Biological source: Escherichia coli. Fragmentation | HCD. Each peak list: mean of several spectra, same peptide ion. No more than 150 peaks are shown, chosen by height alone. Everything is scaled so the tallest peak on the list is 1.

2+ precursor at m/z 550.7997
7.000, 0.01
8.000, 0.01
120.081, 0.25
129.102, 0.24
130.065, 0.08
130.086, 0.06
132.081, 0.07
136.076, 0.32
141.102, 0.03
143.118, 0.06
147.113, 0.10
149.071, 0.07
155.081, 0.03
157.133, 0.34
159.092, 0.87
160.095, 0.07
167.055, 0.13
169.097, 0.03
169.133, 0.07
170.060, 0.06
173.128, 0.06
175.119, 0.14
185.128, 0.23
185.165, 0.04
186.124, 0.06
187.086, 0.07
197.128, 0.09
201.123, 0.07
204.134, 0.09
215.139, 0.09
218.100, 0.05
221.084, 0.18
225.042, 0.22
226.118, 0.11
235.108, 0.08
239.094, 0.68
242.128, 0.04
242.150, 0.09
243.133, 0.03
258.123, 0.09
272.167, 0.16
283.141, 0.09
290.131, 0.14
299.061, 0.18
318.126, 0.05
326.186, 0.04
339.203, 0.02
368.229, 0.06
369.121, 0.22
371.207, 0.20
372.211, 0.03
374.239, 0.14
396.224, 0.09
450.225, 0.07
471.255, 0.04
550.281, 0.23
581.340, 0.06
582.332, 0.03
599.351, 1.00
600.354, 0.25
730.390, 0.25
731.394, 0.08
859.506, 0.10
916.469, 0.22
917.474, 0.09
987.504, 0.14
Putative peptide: IAWMPQGLGK (prob. 99%)
Modifications: none
Formula: C51H81N13O12S
Backbone bonds with an ion: 7 of 9
From protein: Ribosome-associated ATPase (rbbA, P37624)
Protein positions: 89-98
Protein's organism: Escherichia coli
Order not fixed by the main ion series: P5-Q6, G7-L8
Annotation:
  129.102 y1-18
  130.086 y1-17
  147.113 y1
  157.133 a2
  159.092 W immonium
  160.095 W immonium iso1
  185.128 b2
  186.124 y2-18
  204.134 y2
  226.118 int(PQ)
  258.123 int(AW)
  283.141 int(PQG)
  290.131 int(WM-28)
  318.126 int(WM)
  371.207 b3
  372.211 b3 iso1
  374.239 y4
  396.224 int(PQGL)
  450.225 y8-17^2
  599.351 y6
  600.354 y6 iso1
  730.390 y7
  731.394 y7 iso1
  916.469 y8
  917.474 y8 iso1
  987.504 y9